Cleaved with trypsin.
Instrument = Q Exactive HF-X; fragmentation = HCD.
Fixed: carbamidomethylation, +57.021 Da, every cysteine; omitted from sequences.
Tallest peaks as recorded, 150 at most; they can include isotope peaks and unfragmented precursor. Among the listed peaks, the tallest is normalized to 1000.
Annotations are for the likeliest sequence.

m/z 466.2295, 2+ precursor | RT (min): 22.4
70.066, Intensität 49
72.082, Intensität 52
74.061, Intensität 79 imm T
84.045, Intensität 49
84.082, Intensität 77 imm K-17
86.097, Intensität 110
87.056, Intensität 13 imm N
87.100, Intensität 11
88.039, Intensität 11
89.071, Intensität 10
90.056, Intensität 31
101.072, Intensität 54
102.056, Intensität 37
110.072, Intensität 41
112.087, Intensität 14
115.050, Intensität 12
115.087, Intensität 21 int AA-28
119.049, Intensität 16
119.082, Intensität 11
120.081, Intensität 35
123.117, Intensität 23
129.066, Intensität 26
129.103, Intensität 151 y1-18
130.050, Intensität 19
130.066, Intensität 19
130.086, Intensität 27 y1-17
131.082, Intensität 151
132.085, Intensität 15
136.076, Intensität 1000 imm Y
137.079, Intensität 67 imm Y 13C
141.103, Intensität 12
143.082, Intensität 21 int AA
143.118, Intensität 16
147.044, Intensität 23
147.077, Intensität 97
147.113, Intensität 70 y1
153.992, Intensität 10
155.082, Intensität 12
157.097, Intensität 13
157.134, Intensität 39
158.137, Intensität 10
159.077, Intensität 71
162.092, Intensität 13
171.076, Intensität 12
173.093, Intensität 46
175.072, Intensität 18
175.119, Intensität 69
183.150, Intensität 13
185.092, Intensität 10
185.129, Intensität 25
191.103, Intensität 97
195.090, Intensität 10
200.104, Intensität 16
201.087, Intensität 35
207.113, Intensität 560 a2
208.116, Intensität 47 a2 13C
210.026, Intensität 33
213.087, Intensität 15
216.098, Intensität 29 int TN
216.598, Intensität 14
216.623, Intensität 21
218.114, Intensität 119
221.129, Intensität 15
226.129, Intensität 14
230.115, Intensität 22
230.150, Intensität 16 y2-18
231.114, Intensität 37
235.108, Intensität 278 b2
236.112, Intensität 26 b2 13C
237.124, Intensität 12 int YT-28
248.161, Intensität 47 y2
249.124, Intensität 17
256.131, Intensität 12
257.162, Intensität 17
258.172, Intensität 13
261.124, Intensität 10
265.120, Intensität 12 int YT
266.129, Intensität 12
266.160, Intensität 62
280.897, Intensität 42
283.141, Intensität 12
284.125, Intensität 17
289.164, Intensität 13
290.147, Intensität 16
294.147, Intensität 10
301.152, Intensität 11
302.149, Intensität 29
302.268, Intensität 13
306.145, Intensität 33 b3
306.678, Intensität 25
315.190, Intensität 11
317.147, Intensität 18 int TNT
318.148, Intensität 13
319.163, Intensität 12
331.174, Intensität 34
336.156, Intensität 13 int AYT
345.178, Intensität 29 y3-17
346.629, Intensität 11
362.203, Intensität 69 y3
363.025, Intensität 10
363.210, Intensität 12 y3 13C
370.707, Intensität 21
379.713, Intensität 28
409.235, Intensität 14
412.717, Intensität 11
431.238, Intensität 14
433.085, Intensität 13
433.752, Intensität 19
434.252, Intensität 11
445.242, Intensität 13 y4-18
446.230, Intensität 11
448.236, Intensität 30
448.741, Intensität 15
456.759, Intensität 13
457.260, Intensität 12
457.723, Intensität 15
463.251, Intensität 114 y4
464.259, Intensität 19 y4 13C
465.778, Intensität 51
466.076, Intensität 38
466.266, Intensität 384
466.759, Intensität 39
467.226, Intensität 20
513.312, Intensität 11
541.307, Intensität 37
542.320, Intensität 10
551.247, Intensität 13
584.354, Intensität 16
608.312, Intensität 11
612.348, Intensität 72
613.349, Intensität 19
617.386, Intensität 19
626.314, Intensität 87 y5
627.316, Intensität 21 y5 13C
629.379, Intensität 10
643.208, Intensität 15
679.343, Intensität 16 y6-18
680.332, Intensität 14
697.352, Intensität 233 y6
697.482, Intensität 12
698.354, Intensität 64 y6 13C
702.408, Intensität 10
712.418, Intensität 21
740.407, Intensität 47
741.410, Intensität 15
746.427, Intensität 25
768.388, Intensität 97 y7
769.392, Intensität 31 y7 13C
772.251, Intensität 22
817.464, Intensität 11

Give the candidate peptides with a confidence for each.
YAAYTNTK
Match confidence: 99%
Close rivals: n/a

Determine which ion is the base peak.
The signal at m/z 136.076 is annotated imm Y: the immonium ion of tyrosine.

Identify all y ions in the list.
y1, y2, y3, y4, y5, y6 and y7.

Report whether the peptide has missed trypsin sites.
The peptide contains none.

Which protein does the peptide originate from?
30S ribosomal protein S15 (Esi_0052_0010, D8LP06), residues 195 to 202.